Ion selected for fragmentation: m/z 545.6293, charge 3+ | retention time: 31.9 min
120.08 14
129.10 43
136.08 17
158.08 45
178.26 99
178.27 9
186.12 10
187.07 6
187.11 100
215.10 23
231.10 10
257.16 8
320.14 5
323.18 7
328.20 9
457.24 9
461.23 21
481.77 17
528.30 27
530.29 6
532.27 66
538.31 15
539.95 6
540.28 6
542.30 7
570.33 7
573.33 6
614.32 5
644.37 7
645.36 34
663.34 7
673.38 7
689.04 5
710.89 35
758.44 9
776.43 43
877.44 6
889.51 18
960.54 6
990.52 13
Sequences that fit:
1. DVGGKKEYLIAGKAEG [0.90]
PTMs: none | Formula: C72H119N19O24 | Monoisotopic mass: 1633.8675 Da | Error: -0.9 ppm | Share of listed intensity explained: 49% | From protein: Metalloproteinase inhibitor 2 (TIMP2, P16035) | Protein positions: 103-118 | Species: Homo sapiens
Ions assigned: 136.08 = imm Y; 186.12 = internal GK; 187.07 = y2-H2O+; 187.11 = a2+; 215.10 = b2+; 257.16 = internal AGK; 323.18 = y7++; 328.20 = internal AGKA; 457.24 = b5+; 461.23 = y5+; 532.27 = y6+; 539.95 = parent-NH3+++; 645.36 = y7+; 673.38 = y13-H2O++; 710.89 = y14++; 758.44 = y8+; 877.44 = b8+; 990.52 = b9+

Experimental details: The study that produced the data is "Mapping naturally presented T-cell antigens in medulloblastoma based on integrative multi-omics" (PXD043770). The sample is from Homo sapiens. Immunopeptidomics atlas of medulloblastoma: HLA class I and class II peptides were immunoprecipitated from tumors of patients and sequenced by LC-MS/MS to find tumor-associated antigens, compared against a benign immunopeptidome database and integrated with transcriptomic and epigenetic data. Each tumor gives HLA class I and, for some, class II eluates, often with repeated injections. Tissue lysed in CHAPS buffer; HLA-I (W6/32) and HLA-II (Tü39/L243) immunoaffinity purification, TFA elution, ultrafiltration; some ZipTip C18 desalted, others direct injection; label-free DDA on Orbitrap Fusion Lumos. Digestion: none; peptides measured without protease treatment. Spectra were acquired by HCD fragmentation; the instrument was Orbitrap Fusion Lumos.